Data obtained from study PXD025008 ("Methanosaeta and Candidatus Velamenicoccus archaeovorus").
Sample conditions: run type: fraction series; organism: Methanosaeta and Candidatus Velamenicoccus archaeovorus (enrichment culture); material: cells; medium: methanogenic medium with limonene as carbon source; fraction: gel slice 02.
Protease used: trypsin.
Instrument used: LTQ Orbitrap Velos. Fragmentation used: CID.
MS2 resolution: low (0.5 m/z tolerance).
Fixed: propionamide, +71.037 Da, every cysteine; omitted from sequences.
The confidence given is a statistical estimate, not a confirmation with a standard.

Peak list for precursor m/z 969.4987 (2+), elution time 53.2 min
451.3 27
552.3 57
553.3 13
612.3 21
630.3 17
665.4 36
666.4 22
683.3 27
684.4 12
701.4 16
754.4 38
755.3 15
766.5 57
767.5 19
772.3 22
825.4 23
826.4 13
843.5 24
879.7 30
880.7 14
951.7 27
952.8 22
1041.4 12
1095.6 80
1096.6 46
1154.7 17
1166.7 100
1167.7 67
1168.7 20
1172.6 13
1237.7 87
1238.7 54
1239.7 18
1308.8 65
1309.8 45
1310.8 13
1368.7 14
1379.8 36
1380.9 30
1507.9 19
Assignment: SGGTQQAAAAESLTLTYIR, 0.99
Mods: none; Molecular formula: C82H136N24O30; Mass error: -1.3 ppm; Matched intensity: 86%; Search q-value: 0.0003; Neutral mass: 1936.983 Da; Residues whose order the peaks leave open: S1-Q5, E11-S12, Y17-R19
Peaks accounted for:
451.3 27 y3
552.3 57 y4
553.3 13 y4 isotope
612.3 21 b7-H2O
630.3 17 b7
665.4 36 y5
666.4 22 n/a
683.3 27 b8-H2O
684.4 12 n/a
701.4 16 b8
754.4 38 y14++
755.3 15 n/a
766.5 57 y6
767.5 19 y6 isotope
772.3 22 b9
825.4 23 b10-H2O
826.4 13 n/a
843.5 24 b10
879.7 30 y7
880.7 14 y7 isotope
951.7 27 n/a
952.8 22 n/a
1041.4 12 n/a
1095.6 80 y9
1096.6 46 y9 isotope
1154.7 17 b13-H2O
1166.7 100 y10
1167.7 67 y10 isotope
1168.7 20 n/a
1172.6 13 b13
1237.7 87 y11
1238.7 54 y11 isotope
1239.7 18 n/a
1308.8 65 y12
1309.8 45 y12 isotope
1310.8 13 n/a
1368.7 14 b15-H2O
1379.8 36 y13
1380.9 30 y13 isotope
1507.9 19 y14